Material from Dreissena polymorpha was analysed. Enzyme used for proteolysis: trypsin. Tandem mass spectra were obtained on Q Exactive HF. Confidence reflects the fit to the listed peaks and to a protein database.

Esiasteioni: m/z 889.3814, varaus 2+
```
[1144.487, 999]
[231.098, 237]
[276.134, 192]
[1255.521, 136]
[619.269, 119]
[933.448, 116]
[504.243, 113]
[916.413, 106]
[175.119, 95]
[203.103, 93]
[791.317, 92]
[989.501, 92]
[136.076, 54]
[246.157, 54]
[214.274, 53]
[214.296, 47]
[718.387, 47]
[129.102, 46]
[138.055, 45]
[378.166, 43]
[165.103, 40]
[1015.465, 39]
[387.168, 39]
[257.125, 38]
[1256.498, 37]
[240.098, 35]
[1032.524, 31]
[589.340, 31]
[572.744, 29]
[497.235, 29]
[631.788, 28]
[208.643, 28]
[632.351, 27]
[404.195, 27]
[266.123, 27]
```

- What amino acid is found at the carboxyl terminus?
  Arginine (R).

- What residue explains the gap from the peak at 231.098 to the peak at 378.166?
  Subtraction gives 147.068, which matches the residue mass of phenylalanine (F) (147.068).

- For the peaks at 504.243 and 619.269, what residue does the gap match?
  Delta = 115.026; match: aspartate (D) (residue mass 115.027).

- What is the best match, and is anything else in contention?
  TEFQQPQQGDDEEAR, near certain

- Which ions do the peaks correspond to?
  - y1, 175.12
- a2, 203.10
- b2, 231.10
- y2, 246.16
- QQ internal, 257.13
- FQ internal, 276.13
- b3, 378.17
- FQQ internal, 404.20
- y4, 504.24
- y10++, 572.74
- y5, 619.27
- y7, 791.32
- y10, 1144.49
- y11-NH3, 1255.52